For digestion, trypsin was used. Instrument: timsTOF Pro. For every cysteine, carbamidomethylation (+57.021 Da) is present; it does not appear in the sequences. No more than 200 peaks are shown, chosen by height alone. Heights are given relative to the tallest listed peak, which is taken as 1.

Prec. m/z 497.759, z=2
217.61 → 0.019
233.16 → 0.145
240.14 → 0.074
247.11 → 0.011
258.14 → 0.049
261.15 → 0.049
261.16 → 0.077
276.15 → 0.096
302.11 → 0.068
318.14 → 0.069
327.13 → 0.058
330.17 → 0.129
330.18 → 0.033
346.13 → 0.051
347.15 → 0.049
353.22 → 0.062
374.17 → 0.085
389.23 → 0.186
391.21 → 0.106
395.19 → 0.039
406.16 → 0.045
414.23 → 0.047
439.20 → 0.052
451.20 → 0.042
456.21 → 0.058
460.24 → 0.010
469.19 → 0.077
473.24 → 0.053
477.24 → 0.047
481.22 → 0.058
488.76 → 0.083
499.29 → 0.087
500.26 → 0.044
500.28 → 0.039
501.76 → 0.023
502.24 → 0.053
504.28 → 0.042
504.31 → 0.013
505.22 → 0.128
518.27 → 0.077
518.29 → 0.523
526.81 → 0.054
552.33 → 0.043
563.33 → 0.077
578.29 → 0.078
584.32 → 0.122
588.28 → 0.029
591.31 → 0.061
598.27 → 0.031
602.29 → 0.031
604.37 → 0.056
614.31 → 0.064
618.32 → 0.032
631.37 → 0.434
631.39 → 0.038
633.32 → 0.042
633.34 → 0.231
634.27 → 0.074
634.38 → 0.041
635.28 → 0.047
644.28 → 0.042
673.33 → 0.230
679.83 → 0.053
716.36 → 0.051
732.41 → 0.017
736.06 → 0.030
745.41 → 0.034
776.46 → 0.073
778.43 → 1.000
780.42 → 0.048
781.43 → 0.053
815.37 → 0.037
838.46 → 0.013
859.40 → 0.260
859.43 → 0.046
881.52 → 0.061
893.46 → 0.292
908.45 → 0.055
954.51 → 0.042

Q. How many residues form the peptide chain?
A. Number of residues: 8.

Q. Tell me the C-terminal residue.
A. Lysine (K)

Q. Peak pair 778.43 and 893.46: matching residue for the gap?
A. The residue matching the gap of 115.03 is aspartate (D), residue mass 115.03.

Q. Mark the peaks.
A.
y2 +EK	276.15
y3 +L	389.23
y4 +E	518.29
y5 +I	631.37
y6 +F	778.43
y7 +D	893.46
b4	477.24
y2-H2O	258.14
int. DFIE	505.22

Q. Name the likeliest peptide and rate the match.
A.
#1 TDFIELEK, 0.99

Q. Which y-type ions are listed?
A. y2, y3, y4, y5, y6 and y7.

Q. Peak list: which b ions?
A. b4.

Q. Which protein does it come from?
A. Outer membrane protein TolC (SAMN05444388_102476, A0A1M5JCZ8), residues 174 to 181.